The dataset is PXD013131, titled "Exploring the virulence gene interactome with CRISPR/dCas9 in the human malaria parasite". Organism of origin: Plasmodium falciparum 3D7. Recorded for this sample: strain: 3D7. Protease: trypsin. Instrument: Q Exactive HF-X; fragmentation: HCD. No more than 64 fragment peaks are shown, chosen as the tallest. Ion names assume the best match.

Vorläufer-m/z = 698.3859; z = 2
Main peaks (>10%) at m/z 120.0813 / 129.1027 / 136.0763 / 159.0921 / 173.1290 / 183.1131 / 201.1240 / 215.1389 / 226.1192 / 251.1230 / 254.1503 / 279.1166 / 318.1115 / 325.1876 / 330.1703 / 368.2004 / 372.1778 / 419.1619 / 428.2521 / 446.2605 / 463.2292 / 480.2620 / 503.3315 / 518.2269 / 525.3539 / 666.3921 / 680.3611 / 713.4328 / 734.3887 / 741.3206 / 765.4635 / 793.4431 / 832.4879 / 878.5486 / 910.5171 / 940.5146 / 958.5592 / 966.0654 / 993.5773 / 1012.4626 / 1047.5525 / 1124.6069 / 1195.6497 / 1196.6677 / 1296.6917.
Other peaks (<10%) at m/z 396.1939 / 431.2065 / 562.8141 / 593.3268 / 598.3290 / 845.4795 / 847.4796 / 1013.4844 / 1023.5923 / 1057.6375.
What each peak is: y4 = 503.3315, y5 +Y = 666.3921, y6 +V = 765.4635, y7 +I = 878.5486, y8 +D = 993.5773, y9 +M = 1124.6069, y9 2+ = 562.8141, y10 +A = 1195.6497, y10 2+ = 598.3290, y11 +T = 1296.6917, b2 +VT = 201.1240, b5 +AMD = 518.2269, b2-H2O = 183.1131, b3-H2O = 254.1503, a2 = 173.1290, int(AMD) = 318.1115, int(TAMD) = 419.1619, immonium Y = 136.0763
Match: VTAMDIVYSLKR [0.99]
Elemental formula: C62H106N16O18S
Monoisotopic mass: 1394.7592 Da
Mass error: -1.4 ppm
Share of listed intensity explained: 45%
Bond coverage: 8 of 11
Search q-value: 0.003
Protein match: Histone H4 (PF3D7_1105000, Q8IIV2)
Protein positions: 82-93